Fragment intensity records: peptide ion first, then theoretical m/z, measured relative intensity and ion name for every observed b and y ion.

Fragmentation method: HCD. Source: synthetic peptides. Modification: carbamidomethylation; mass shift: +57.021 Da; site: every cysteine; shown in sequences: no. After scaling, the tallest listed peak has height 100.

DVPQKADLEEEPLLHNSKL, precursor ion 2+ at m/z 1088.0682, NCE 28
(215.1026,1)[b2] (260.1969,2)[y2] (312.1554,1)[b3]
(347.2289,2)[y3] (440.2140,1)[b4] (461.2718,9)[y4]
(568.3090,1)[b5] (598.3307,17)[y5] (639.3461,5)[b6]
(711.4148,5)[y6] (754.3730,5)[b7] (824.4988,1)[y7]
(867.4570,2)[b8] (868.4649,10)[y15++] (914.9574,3)[b16++]
(921.5516,16)[y8] (932.4942,1)[y16++] (958.4734,3)[b17++]
(981.0206,100)[y17++] (996.4996,1)[b9] (1022.5209,9)[b18++]
(1030.5548,18)[y18++] (1050.5942,5)[y9] (1125.5422,2)[b10]
(1179.6368,4)[y10] (1254.5848,3)[b11] (1308.6794,4)[y11]
(1421.7634,3)[y12] (1536.7904,2)[y13] (1577.8058,1)[b14]
(1607.8275,2)[y14]

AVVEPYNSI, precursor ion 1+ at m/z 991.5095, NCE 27
(171.1128,5)[b2] (219.1339,1)[y2] (270.1812,9)[b3]
(333.1768,8)[y3] (399.2238,7)[b4] (496.2402,2)[y4]
(593.2930,100)[y5] (659.3399,4)[b6] (722.3356,9)[y6]
(773.3828,4)[b7] (821.4039,2)[y7] (860.4149,5)[b8]

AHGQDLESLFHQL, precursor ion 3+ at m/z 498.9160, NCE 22
(132.1019,3)[y1] (209.1033,5)[b2] (255.1088,6)[b5++]
(260.1605,7)[y2] (266.1248,2)[b3] (272.6476,2)[y4++]
(311.6508,18)[b6++] (329.1896,12)[y5++] (372.7056,16)[y6++]
(376.1721,20)[b7++] (394.1833,4)[b4] (397.2194,16)[y3]
(419.6881,14)[b8++] (437.2269,3)[y7++] (476.2302,3)[b9++]
(493.7689,1)[y8++] (509.2103,67)[b5] (544.2878,95)[y4]
(618.2938,3)[b11++] (622.2944,62)[b6] (657.3719,24)[y5]
(682.3231,9)[b12++] (744.4039,100)[y6] (751.3369,38)[b7]
(838.3690,26)[b8] (873.4465,32)[y7] (951.4531,2)[b9]

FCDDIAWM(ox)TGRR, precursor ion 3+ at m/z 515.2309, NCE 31
(175.1190,6)[y1] (194.6244,1)[y3++] (308.1064,14)[b2]
(318.6660,1)[y5++] (388.2415,1)[y3] (411.7056,4)[y6++]
(423.1333,2)[b3] (447.2242,15)[y7++] (489.2892,2)[y4]
(503.7662,25)[y8++] (538.1602,2)[b4] (561.2797,28)[y9++]
(618.7932,100)[y10++] (636.3246,1)[y5] (698.8085,89)[y11++]
(822.4039,1)[y6]

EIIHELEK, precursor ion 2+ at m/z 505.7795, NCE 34
(147.1128,49)[y1] (243.1339,50)[b2] (276.1554,17)[y2]
(328.1741,66)[y5++] (356.2180,1)[b3] (384.7162,39)[y6++]
(389.2395,31)[y3] (441.2582,9)[y7++] (493.2769,27)[b4]
(518.2820,52)[y4] (622.3195,36)[b5] (655.3409,100)[y5]
(735.4036,10)[b6] (768.4250,75)[y6] (864.4462,8)[b7]
(881.5091,4)[y7]

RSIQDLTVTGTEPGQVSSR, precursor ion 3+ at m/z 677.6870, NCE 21
(175.1190,1)[y1] (262.1510,2)[y2] (300.6586,1)[b5++]
(349.1830,8)[y3] (357.2245,1)[b3] (365.6957,47)[y7++]
(407.7245,7)[b7++] (430.2170,3)[y8++] (448.2514,28)[y4]
(457.2587,5)[b8++] (480.7409,2)[y9++] (485.2831,3)[b4]
(507.7826,21)[b9++] (509.2516,4)[y10++] (536.2933,3)[b10++]
(559.7755,10)[y11++] (576.3100,2)[y5] (586.8171,11)[b11++]
(600.3100,4)[b5] (609.3097,3)[y12++] (633.3315,8)[y6]
(651.3384,9)[b12++] (659.8335,1)[y13++] (699.8648,1)[b13++]
(713.3940,7)[b6] (716.3755,1)[y14++] (730.3842,100)[y7]
(792.4048,1)[b15++] (814.4418,10)[b7] (841.9390,1)[b16++]
(859.4268,8)[y8] (913.5101,20)[b8] (960.4745,5)[y9]
(1014.5579,7)[b9] (1017.4960,9)[y10] (1071.5793,3)[b10]
(1118.5437,8)[y11] (1172.6270,2)[b11] (1217.6121,1)[y12]
(1301.6696,9)[b12]

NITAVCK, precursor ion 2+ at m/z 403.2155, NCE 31
(147.1128,17)[y1] (228.1343,14)[b2] (289.6520,1)[y5++]
(307.1435,100)[y2] (329.1819,2)[b3] (406.2119,35)[y3]
(477.2490,27)[y4] (578.2966,79)[y5]

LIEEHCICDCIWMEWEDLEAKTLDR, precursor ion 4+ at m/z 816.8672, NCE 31
(175.1190,49)[y1] (227.1754,28)[b2] (352.2085,3)[y6++]
(356.2180,4)[b3] (403.2299,13)[y3] (416.7298,3)[y7++]
(473.2718,10)[y8++] (504.2776,48)[y4] (528.2361,6)[b8++]
(530.7853,17)[y9++] (585.7495,19)[b9++] (595.3066,21)[y10++]
(622.3195,13)[b5] (632.3726,26)[y5] (665.7649,12)[b10++]
(688.3463,71)[y11++] (703.4097,56)[y6] (752.8676,68)[y12++]
(782.3502,31)[b6] (815.3466,11)[b12++] (818.3878,100)[y13++]
(832.4523,46)[y7] (895.4342,40)[b7] (911.4274,84)[y14++]
(945.5364,35)[y8] (967.9695,13)[y15++] (1047.9847,5)[y16++]
(1055.4648,13)[b8] (1060.5634,53)[y9] (1170.4918,26)[b9]
(1189.6060,42)[y10] (1330.5225,31)[b10] (1375.6852,26)[y11]
(1443.6066,18)[b11] (1504.7278,17)[y12] (1635.7683,7)[y13]

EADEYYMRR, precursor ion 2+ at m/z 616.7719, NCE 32
(175.1190,37)[y1] (201.0870,5)[b2] (313.1656,4)[y4++]
(316.1139,7)[b3] (331.2201,2)[y2] (394.6972,28)[y5++]
(445.1565,5)[b4] (459.2185,100)[y6++] (462.2606,3)[y3]
(516.7320,10)[y7++] (552.2505,29)[y8++] (625.3239,6)[y4]
(788.3872,4)[y5] (917.4298,2)[y6] (1032.4568,2)[y7]
(1058.4248,8)[b8] (1103.4939,1)[y8]

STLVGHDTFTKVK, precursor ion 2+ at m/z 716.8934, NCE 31
(147.1128,24)[y1] (189.0870,24)[b2] (246.1812,34)[y2]
(302.1711,50)[b3] (374.2762,10)[y3] (458.2609,2)[b5]
(475.3239,9)[y4] (488.2665,17)[y8++] (516.7773,33)[y9++]
(566.3115,41)[y10++] (594.3064,6)[b11++] (595.3198,10)[b6]
(622.3923,6)[y5] (622.8535,31)[y11++] (643.8406,27)[b12++]
(673.3774,7)[y12++] (710.3468,13)[b7] (723.4399,18)[y6]
(811.3945,12)[b8] (838.4669,27)[y7] (958.4629,14)[b9]
(975.5258,25)[y8] (1032.5472,100)[y9] (1059.5105,21)[b10]
(1131.6157,30)[y10] (1187.6055,17)[b11] (1244.6997,6)[y11]
(1286.6740,5)[b12]

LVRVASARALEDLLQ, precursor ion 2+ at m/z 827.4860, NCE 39
(147.0764,6)[y1] (213.1598,9)[b2] (260.1605,2)[y2]
(369.2609,12)[b3] (427.2720,10)[b8++] (462.7905,2)[b9++]
(468.3293,2)[b4] (519.3326,2)[b10++] (539.3664,3)[b5]
(583.8538,14)[b11++] (626.3984,2)[b6] (641.3673,100)[b12++]
(697.4355,6)[b7] (697.9094,7)[b13++] (721.4097,3)[y13++]
(754.4514,6)[b14++] (770.9439,2)[y14++] (957.5364,1)[y8]
(1028.5735,2)[y9] (1115.6055,2)[y10] (1186.6426,7)[y11]
(1285.7111,9)[y12]

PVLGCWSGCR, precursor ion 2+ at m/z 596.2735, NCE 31
(175.1190,14)[y1] (197.1284,72)[b2] (310.2125,12)[b3]
(367.2340,3)[b4] (392.1711,5)[y3] (413.1602,4)[y6++]
(479.2031,13)[y4] (498.2129,4)[y8++] (527.2646,4)[b5]
(665.2824,20)[y5] (713.3439,3)[b6] (825.3130,11)[y6]
(882.3345,68)[y7] (995.4186,100)[y8] (1094.4869,16)[y9]

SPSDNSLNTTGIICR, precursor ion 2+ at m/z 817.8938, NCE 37
(175.1190,43)[y1] (185.0921,50)[b2] (272.1241,18)[b3]
(335.1496,20)[y2] (387.1510,22)[b4] (448.2337,33)[y3]
(501.1940,18)[b5] (561.3177,10)[y4] (618.3392,38)[y5]
(682.3354,19)[y12++] (719.3868,50)[y6] (820.4346,61)[y7]
(934.4775,100)[y8] (1047.5615,62)[y9] (1134.5936,48)[y10]
(1248.6365,42)[y11] (1363.6635,21)[y12] (1450.6954,31)[y13]